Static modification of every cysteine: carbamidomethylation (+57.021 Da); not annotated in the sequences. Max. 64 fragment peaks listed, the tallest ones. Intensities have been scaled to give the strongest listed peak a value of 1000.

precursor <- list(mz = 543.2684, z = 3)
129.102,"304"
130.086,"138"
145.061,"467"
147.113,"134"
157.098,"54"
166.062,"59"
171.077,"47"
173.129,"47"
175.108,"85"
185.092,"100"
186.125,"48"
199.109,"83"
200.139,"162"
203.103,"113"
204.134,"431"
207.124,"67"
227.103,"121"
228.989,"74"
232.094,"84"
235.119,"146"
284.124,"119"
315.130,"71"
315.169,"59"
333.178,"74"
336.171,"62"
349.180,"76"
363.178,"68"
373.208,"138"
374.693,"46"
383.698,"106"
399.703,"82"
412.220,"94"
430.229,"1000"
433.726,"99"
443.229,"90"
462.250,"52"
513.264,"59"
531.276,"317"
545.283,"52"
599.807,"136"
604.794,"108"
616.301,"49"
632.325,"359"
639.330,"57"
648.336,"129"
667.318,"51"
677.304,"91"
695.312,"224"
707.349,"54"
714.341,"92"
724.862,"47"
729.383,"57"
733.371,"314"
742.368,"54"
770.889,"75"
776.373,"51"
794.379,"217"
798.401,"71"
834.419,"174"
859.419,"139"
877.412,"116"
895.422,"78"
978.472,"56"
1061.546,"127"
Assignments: 129.102 y1-H2O | 130.086 y1-NH3 | 145.061 b2 | 147.113 y1 | 175.108 internal-TT-CO | 185.092 internal-TT-H2O | 186.125 y2-H2O | 199.109 internal-TP | 203.103 internal-TT | 204.134 y2 | 207.124 internal-PH-CO | 227.103 internal-PE | 232.094 b3 | 235.119 internal-PH | 284.124 b6++ | 315.130 b4-H2O | 315.169 y3-H2O | 333.178 y3 | 363.178 internal-PHGA | 373.208 internal-AVTT | 412.220 y4-H2O | 430.229 y4 | 513.264 y5-H2O | 531.276 y5 | 599.807 y12++ | 632.325 y6 | 639.330 y13-H2O++ | 648.336 y13++ | 667.318 a8 | 677.304 b8-H2O | 695.312 b8 | 733.371 y7 | 742.368 y15++ | 770.889 y16++ | 776.373 b9-H2O | 794.379 b9 | 834.419 y8 | 877.412 b10-H2O | 895.422 b10 | 978.472 b11-H2O | 1061.546 y11
Suggested sequence: SGSTPHGAVTTTTPEGK
Certainty: 99%
Modifications: none | Calculated monoisotopic mass: 1626.7849 Da | Precursor mass error: -1.0 ppm | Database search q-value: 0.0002 | Neutral mass: 1626.783 Da

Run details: Recorded for this sample: organism: Metallosphaera javensis and Candidatus Micrarchaeota ARM-1; material: whole cells; treatment: co-culture with symbiont ARM-1. For digestion, trypsin was used. The spectra come from Orbitrap Exploris 480, and fragmentation was by HCD.